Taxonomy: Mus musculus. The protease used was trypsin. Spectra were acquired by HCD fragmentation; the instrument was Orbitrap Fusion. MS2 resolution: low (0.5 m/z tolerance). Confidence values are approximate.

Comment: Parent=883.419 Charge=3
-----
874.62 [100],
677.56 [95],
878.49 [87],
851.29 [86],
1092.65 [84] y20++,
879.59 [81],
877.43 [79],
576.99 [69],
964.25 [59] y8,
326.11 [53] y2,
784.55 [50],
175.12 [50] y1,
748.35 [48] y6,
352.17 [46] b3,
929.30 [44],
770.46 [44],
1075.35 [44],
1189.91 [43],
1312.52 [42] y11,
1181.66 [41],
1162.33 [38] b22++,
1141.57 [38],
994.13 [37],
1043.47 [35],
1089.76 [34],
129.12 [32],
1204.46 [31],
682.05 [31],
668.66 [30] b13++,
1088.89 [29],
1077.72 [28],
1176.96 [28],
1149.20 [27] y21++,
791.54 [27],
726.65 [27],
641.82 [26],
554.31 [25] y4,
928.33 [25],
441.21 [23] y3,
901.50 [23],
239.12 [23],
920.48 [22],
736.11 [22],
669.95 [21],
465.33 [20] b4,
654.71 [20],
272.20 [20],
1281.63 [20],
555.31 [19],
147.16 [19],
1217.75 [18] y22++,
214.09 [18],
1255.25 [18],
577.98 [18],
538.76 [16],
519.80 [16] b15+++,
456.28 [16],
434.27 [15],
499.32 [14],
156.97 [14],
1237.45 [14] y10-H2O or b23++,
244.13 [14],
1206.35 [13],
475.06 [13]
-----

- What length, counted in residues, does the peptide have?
  Residues: 24.

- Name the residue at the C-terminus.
  R, that is, arginine.

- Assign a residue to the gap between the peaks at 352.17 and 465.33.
  The gap is 113.16, which matches leucine or isoleucine (L/I), residue mass 113.08.

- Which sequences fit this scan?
    LTHLSSGKEIGNVGYQSEGHLDC(+47.98)R (prob. 0.90)

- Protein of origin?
  Protein Shroom2 (Shroom2, A2ALU4), residues 378 to 401.

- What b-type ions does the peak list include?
  b3, b4, b13, b15 and b22.

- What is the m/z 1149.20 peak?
  That peak, m/z 1149.20, is y21++: the last 21 residues (LSSGKEIGNVGYQSEGHLDCR), charge 2+.